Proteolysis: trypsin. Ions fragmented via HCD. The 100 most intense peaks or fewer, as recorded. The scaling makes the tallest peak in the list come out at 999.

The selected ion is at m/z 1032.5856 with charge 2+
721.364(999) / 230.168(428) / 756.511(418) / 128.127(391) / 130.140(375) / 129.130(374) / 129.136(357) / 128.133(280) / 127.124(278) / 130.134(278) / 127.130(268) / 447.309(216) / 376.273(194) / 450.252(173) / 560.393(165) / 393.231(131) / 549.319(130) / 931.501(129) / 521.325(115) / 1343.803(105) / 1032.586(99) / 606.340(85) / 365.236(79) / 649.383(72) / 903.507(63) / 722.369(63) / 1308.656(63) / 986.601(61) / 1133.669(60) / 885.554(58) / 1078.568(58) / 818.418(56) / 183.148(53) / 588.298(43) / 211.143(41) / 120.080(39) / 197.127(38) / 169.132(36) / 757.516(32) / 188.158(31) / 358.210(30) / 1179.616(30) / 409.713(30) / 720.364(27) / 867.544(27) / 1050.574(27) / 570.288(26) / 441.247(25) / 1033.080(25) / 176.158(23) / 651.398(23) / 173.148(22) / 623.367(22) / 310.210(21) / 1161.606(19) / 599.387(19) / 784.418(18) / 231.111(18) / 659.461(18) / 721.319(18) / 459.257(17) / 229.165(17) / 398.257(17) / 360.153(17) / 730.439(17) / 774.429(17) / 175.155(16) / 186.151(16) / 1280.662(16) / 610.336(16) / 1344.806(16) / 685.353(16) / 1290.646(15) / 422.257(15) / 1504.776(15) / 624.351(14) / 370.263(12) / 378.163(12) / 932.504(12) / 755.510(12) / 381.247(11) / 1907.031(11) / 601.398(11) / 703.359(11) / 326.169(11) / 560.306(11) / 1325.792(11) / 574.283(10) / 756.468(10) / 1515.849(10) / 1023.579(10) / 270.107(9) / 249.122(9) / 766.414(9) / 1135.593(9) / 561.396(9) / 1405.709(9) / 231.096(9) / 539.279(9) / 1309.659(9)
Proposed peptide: [TMT6plex]-YGVGDPIFTEPVIAK[TMT6plex] (99%)
Bond coverage: 14 of 14
Neutral mass: 2063.157 Da
Stretches of unproven order: none
What each peak is:
- 721.364: b5
- 230.168: tag ion
- 756.511: y5
- 128.127: tag reporter
- 130.140: tag reporter
- 129.130: tag reporter
- 129.136: tag reporter
- 128.133: tag reporter
- 127.124: tag reporter
- 130.134: tag reporter
- 127.130: tag reporter
- 447.309: y2
- 376.273: y1
- 450.252: b2
- 560.393: y3
- 393.231: b1
- 549.319: b3
- 931.501: b7
- 521.325: a3
- 1343.803: y10
- 1032.586: prec^2
- 606.340: b4
- 365.236: a1
- 903.507: a7
- 722.369: b5+i
- 1308.656: b10
- 986.601: y7
- 1133.669: y8
- 885.554: y6
- 1078.568: b8
- 818.418: b6
- 183.148: internal PI-CO
- 588.298: internal PIFTE
- 211.143: internal PI
- 120.080: F immonium
- 197.127: internal PV
- 169.132: internal PV-CO
- 757.516: y5+i
- 358.210: internal PIF
- 1179.616: b9
- 867.544: y6-H2O
- 1050.574: a8
- 1033.080: prec^2+i
- 310.210: internal PVI
- 1161.606: b9-H2O
- 231.111: internal FT-H2O
- 659.461: y4
- 459.257: internal PIFT
- 360.153: internal FTE-H2O
- 1280.662: a10
- 1344.806: y10+i
- 685.353: internal PIFTEP
- 1290.646: b10-H2O
- 422.257: a2
- 1504.776: b12
- 378.163: internal FTE
- 932.504: b7+i
- 381.247: internal PVIA
- 703.359: b5-H2O
- 326.169: internal DPI
- 1325.792: y10-H2O
- 1515.849: y12
- 1023.579: prec-H2O^2
- 270.107: internal GDP
- 249.122: internal FT
- 561.396: y3+i
- 1405.709: b11
- 231.096: internal TE
- 1309.659: b10+i